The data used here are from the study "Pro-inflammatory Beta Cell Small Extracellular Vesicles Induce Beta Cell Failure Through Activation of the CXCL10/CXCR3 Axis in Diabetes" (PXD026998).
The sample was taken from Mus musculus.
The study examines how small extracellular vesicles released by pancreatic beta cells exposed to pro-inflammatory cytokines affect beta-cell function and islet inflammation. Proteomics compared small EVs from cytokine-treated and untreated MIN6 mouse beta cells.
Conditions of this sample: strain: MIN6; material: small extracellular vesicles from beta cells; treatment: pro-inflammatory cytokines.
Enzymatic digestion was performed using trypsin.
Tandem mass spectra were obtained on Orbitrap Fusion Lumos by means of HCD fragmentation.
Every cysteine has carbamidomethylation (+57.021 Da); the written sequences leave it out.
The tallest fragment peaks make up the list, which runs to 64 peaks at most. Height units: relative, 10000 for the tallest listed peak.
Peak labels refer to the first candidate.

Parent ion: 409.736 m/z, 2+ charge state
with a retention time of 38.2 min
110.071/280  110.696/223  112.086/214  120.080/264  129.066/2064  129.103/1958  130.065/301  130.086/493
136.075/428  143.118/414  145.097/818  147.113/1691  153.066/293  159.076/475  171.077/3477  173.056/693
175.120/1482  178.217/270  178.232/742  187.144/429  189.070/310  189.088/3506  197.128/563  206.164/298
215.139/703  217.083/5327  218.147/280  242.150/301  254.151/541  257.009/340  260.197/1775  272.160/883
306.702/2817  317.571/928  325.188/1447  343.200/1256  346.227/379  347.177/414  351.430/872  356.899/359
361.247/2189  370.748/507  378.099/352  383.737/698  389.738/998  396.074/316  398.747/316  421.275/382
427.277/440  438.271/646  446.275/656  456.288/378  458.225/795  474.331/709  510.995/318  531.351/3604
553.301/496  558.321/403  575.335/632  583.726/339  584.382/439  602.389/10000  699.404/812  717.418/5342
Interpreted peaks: y6 = 602.389, y7 = 717.418, b2 = 217.083, y5 = 531.351, a2 = 189.088, y3 = 361.247, int. AG = 129.066, y1-H2O = 129.103, y2 = 260.197, y1 = 147.113, int. AGLT = 343.200, int. GLT = 272.160, y7-H2O = 699.404, b5 = 458.225, y4 = 474.331, int. LT = 215.139, int. LT-H2O = 197.128, int. GLT-H2O = 254.151, y1-NH3 = 130.086, y6-H2O = 584.382, int. LT-CO = 187.144, int. AGL = 242.150
Ranking:
- TDAGLTLK | firm, 99%
Calculated mass: 817.4545 Da
Intensity explained: 63%
Bond coverage: 7 of 7
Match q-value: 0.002
Organism: Bos taurus
Neutral mass: 817.457 Da